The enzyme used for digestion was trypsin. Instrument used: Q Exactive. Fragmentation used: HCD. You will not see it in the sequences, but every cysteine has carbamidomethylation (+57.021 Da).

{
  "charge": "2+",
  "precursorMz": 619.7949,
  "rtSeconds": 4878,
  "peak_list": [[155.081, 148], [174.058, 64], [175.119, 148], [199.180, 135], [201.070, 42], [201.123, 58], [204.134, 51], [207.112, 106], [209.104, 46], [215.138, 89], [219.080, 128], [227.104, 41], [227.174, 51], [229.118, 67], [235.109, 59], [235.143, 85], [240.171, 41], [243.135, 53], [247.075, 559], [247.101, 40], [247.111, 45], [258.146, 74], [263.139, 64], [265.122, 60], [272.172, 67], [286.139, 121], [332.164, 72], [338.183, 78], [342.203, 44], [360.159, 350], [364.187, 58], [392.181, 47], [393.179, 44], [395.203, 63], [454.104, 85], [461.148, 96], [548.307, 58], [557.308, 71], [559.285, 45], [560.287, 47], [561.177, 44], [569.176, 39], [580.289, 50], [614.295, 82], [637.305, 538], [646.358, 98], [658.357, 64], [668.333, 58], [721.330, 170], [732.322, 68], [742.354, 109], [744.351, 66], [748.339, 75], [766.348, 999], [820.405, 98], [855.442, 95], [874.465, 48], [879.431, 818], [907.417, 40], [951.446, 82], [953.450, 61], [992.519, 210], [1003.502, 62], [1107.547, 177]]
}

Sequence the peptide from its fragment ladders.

The uncharged mass of the precursor at m/z 619.7949 (2+) is 1237.575 Da.

In the y series, reading runs from the C-terminus and begins at water plus a proton (19.018):
y1 175.119: +156.101 = R
y2 338.183: +163.064 = Y
y3 395.203: +57.020 = G
y5 580.289: +185.086 = a gap that could be A + N, or G + Q
y6 637.305: +57.016 = G
y7 766.348: +129.043 = E
y8 879.431: +113.083 = L/I
y9 992.519: +113.088 = L/I
y10 1107.547: +115.028 = D
Mass difference, last y ion to MH+: 131.04 = M

b ions in order from the N-terminus, measured from a proton (1.007):
b2 247.075: +246.068 = a gap that could be D + M
b3 360.159: +113.084 = L/I

Putting the steps together: MDLLEG{185.086}GYR. This is not a full sequence. Mass does not tell L from I, so L stands for either.

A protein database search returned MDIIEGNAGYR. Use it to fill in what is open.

NA weighs 185.080, for the gap of 185.086.
The whole peptide comes to 1237.576 Da, against 1237.575 measured.

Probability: 0.99
Fragment assignments: 766.348 (y7), 879.431 (y8), 247.075 (b2), 637.305 (y6), 360.159 (b3), 992.519 (y9), 1107.547 (y10), 175.119 (y1), 199.180 (int(II-CO)), 219.080 (a2), 215.138 (int(IE-CO)), 338.183 (y2), 748.339 (y7-H2O), 332.164 (a3), 229.118 (int(DI)), 395.203 (y3), 201.123 (int(DI-CO)), 243.135 (int(IE)), 227.174 (int(II)), 580.289 (y5), 342.203 (int(DII))